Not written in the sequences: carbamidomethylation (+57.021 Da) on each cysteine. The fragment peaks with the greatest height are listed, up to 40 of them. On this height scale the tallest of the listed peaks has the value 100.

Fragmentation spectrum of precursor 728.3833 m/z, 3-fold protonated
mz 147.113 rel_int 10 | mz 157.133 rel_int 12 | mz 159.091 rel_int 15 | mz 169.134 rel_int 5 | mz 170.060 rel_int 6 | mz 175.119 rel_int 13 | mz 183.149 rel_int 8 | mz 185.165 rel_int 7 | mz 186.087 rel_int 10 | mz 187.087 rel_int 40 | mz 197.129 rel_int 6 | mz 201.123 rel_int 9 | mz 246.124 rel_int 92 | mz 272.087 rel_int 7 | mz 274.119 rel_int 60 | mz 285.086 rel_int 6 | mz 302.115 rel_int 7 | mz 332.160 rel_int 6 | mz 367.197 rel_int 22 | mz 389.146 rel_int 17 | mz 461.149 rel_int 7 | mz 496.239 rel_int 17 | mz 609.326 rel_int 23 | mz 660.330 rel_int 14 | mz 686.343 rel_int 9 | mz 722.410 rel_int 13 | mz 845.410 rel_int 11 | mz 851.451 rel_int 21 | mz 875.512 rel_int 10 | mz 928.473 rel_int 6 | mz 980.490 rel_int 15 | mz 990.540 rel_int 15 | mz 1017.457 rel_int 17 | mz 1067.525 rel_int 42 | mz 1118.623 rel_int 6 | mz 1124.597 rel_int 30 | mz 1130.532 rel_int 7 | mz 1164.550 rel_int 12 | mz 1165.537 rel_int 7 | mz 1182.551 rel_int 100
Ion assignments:
  175.119 y1
  875.512 y7
  990.540 y8
  1118.623 y9
  274.119 b2
  246.124 a2
Suggested sequence: LCENIANHLKDAQLFIQR
Estimated confidence: fairly high, 90%
Chemical formula: C95H155N29O28S | Theoretical neutral mass: 2182.1317 Da | Share of listed intensity explained: 26% | Backbone bonds with an ion: 5 of 17 | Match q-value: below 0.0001 | Protein's organism: Rattus norvegicus | Neutral mass: 2182.128 Da | Stretches of unproven order: L1-C2, E3-L9, A12-Q17
Probably mixed in: SWDSEEILEGYK/2 at m/z 728.33, with y1 147.113, y3 367.197, b3 389.146, y4 496.239, y5 609.326, y6 722.410, y7 851.451, y8 980.490, y9 1067.525, y10 1182.551

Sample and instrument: Source species: Rattus norvegicus. Sample details: strain: Sprague-Dawley; material: liver; treatment: disulfiram; dose: 100 mg/kg body weight; medium: standard diet; time: 12 weeks. Enzymatic digestion was performed using trypsin. These are HCD spectra acquired on Q Exactive.